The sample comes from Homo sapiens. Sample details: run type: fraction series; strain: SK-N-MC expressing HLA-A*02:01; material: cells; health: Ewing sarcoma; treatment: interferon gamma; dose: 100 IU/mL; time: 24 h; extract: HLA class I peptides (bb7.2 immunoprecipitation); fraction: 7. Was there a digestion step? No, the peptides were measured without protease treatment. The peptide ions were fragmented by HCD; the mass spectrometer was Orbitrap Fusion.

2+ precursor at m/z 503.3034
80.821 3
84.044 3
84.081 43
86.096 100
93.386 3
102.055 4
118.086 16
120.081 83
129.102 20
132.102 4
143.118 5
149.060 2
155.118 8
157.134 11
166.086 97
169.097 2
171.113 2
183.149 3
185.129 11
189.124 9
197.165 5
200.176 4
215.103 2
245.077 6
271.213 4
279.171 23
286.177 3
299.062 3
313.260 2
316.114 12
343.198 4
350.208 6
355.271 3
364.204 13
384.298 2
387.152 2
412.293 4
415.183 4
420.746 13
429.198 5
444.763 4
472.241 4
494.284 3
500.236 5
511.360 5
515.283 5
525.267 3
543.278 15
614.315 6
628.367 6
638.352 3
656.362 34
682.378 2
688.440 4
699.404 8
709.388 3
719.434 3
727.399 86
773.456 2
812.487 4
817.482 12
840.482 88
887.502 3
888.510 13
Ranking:
- KLIFSVEAV [95%]
Mods: none; Formula: C48H80N10O13; Calculated monoisotopic mass: 1004.5906 Da; Precursor mass error: +1.6 ppm; Explained intensity: 34%; From protein: Acetoacetyl-CoA synthetase (AACS, Q86V21); Protein positions: 202-210
Labelled peaks: 84.044 is imm(E-H2O) | 84.081 is imm(K-NH3) | 86.096 is imm(L/I) | 102.055 is imm(E) | 118.086 is y1 | 120.081 is imm(F) | 171.113 is y2-H2O | 189.124 is y2 | 355.271 is b3 | 444.763 is b8++ | 688.440 is b6 | 817.482 is b7 | 888.510 is b8
Likely interfering peptide: KLGLVFDNV, charge 2, m/z 502.79; its peaks: 412.293 is b4 | 511.360 is b5 | 773.456 is b7 | 887.502 is b8